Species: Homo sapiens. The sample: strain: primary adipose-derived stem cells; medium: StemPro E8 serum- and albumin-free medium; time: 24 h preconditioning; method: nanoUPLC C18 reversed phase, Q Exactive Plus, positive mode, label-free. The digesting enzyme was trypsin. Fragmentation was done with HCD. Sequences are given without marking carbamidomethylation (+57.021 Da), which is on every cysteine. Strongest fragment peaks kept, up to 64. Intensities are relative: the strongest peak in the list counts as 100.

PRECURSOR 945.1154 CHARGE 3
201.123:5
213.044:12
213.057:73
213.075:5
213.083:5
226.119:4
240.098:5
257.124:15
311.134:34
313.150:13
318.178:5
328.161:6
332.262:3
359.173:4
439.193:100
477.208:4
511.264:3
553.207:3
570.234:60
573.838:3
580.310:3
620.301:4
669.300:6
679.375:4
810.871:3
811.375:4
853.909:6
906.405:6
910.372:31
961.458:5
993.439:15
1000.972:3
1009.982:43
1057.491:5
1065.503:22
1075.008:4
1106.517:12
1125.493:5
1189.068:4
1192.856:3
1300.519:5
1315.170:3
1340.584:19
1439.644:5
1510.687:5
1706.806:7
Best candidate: QAQQMVQPQSPVAVSQSKPGCYDNGK isolated at M+1
Certainty: 0.55
Could also be: QAQQ[Deamidated]MVQPQSPVAVSQSKPGCYDNGK (confidence 0.15); Q[Deamidated]AQQMVQPQSPVAVSQSKPGCYDNGK (confidence 0.15); other (confidence 0.15)
Organism: Homo sapiens
Labelled peaks, assuming the first: 226.119 [internal QP], 257.124 [internal QQ], 311.134 [b3-NH3], 313.150 [internal PQS], 318.178 [y3], 328.161 [b3], 359.173 [internal QMV], 439.193 [b4-NH3], 570.234 [b5-NH3], 580.310 [internal PQSPVA], 669.300 [b6-NH3], 853.909 [y16++], 910.372 [y8], 961.458 [y18++], 1000.972 [y19-H2O++], 1009.982 [y19++], 1065.503 [y20-NH3++], 1125.493 [y10], 1189.068 [y22++], 1340.584 [y12], 1439.644 [y13], 1510.687 [y14], 1706.806 [y16]